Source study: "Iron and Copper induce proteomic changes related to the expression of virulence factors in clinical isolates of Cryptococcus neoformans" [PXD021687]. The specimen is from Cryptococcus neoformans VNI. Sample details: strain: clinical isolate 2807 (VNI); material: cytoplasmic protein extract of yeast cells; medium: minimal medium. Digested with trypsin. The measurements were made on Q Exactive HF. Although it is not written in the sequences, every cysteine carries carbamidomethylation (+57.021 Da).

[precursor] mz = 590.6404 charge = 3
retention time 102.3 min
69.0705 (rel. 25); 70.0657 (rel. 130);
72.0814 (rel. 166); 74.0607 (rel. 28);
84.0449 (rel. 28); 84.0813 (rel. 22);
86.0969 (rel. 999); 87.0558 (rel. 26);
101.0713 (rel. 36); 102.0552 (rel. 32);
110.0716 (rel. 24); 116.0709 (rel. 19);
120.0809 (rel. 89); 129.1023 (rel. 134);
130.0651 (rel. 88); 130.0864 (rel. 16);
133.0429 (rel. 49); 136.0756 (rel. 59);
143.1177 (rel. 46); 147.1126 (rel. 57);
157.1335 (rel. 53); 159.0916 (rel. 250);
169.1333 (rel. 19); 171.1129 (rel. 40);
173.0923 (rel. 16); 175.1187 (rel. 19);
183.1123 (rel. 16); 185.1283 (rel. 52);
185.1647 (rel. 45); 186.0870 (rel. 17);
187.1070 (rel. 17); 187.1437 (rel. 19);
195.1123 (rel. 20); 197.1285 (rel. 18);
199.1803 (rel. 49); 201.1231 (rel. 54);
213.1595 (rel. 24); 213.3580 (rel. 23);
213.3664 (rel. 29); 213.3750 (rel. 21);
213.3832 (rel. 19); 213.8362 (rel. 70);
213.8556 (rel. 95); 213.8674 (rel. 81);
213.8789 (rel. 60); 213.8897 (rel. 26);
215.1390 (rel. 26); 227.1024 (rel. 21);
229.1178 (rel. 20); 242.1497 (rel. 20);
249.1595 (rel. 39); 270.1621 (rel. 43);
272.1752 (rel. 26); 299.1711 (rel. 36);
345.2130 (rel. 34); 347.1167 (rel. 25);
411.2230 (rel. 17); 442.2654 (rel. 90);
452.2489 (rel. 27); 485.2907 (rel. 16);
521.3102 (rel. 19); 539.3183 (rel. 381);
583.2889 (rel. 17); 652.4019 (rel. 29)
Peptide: LANMGITACWIPPPTK
Assignment confidence: 0.90
Close rivals: nothing close
Chemical formula: C80H128N20O21S2
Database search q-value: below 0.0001
Protein: Alpha-amylase (CNAG_03146, J9VPG5)
Ion assignments: 147.11 (y1), 74.06 (y1^2), 345.21 (y3), 442.27 (y4), 539.32 (y5), 270.16 (y5^2), 652.40 (y6), 185.13 (b2), 299.17 (b3), 129.10 (y1-H2O), 130.09 (y1-NH3), 116.07 (y2-NH3^2), 521.31 (y5-H2O), 583.29 (b6-NH3), 157.13 (a2), 143.12 (int GI-CO), 171.11 (int GI), 173.09 (int TA), 186.09 (int AN), 187.14 (int IT-CO), 195.11 (int PP), 197.13 (int IT-H2O), 215.14 (int IT), 347.12 (int CW), 70.07 (P immonium), 84.08 (K-NH3 immonium), 86.10 (L/I immonium), 87.06 (N immonium), 133.04 (C(cam) immonium), 159.09 (W immonium)